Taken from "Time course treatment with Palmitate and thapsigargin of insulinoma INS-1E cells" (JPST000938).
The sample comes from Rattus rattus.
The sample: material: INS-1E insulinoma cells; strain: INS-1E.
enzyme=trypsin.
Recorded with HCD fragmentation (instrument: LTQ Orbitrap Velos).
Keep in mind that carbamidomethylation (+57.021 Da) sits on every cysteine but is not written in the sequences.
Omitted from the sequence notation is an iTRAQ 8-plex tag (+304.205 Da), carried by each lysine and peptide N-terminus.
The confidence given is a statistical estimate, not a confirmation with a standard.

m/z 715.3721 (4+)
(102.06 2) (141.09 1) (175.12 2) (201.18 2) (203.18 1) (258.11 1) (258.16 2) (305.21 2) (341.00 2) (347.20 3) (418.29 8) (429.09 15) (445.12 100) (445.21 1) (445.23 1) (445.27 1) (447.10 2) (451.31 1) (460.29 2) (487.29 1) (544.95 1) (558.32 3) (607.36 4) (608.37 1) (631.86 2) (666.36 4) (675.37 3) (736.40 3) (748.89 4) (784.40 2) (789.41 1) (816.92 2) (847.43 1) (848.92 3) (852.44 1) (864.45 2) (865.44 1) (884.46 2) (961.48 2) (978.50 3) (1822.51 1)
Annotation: 175.12 (y1 +R); 347.20 (y3 +AT); 460.29 (y4 +L); 607.36 (y5 +F); 736.40 (y6 +E); 864.45 (y7 +Q); 978.50 (y8 +N); 418.29 (b1 +L); 558.32 (b7^2); 631.86 (b8^2 +F); 675.37 (b9^2 +S); 748.89 (b10^2 +M(+15.99)); 784.40 (b11^2 +A); 848.92 (b12^2 +E); 884.46 (b13^2 +A); 258.16 (y2-18); 847.43 (y7-17); 961.48 (y8-17); 666.36 (b9-18^2); 102.06 (immonium E); 305.21 (whole tag)
Top candidate: LPSERLDFSM(+15.99)AEALNQEFLATR (99%)
Calculated mass: 2857.4587 Da; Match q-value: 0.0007